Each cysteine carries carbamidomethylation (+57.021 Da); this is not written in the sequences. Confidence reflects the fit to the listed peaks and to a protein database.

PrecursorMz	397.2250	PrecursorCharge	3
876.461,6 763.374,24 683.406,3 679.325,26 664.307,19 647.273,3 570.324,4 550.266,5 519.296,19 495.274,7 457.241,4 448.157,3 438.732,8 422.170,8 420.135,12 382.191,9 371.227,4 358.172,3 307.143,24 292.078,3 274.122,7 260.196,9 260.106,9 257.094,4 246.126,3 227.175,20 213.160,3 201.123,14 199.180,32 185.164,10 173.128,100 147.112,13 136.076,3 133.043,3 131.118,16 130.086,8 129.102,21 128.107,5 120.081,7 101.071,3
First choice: SLLLVNKDCK [99%]
Formula: C51H92N14O16S
Bonds covered: 8 of 9
Source protein: Cilia- and flagella-associated protein 65 (CFAP65, Q6ZU64)
Protein's organism: Homo sapiens
Precursor neutral mass: 1188.653 Da
Order taken from the database: S1-L2
Matched peaks:
y1-H2O	129.102
y1-NH3	130.086
imm(C(cam))	133.043
y1	147.112
a2	173.128
LV-CO internal	185.164
LL-CO internal	199.180
b2	201.123
LV internal	213.160
LL internal	227.175
y2	307.143
NKD internal	358.172
y6++	382.191
y3	422.170
y7++	438.732
VNKD internal	457.241
y8++	495.274
y4	550.266
y5	664.307
y6	763.374
y7	876.461

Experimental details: Sample species: Homo sapiens. Sample details: material: ejaculated spermatozoa. Protease for the digest: trypsin. Fragmentation method: HCD.